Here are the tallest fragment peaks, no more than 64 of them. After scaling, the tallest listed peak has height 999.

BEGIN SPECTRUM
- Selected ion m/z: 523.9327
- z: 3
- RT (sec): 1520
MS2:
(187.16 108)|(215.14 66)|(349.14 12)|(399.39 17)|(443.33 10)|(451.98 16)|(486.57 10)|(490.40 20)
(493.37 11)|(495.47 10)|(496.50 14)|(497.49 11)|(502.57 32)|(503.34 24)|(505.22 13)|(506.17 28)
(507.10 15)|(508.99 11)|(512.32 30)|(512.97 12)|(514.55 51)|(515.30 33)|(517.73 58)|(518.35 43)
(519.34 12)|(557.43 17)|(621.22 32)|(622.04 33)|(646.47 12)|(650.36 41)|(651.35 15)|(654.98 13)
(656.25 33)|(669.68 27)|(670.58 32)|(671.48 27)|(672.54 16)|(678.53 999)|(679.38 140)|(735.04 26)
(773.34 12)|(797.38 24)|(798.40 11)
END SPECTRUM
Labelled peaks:
y6	650.36
y7	797.38
y11^2	621.22
y12^2	678.53
y13^2	735.04
b2	215.14
a2	187.16
y6 13C	651.35
y7 13C	798.40
Putative peptide: TLNKQGMM[Oxidation]MSIATK - probable, 85%; alternatively TLNKQGMMM[Oxidation]SIATK - unlikely, 10%
PTMs: oxidation on M8 | Elemental formula: C64H116N18O21S3 | Mass error: +2.4 ppm | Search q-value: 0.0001

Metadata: The sample: run type: standard; material: synthetic tryptic peptide pool. These are CID spectra acquired on Orbitrap Fusion ETD. Fragment m/z values are accurate only to about 0.5. The sample consists of synthetic peptides.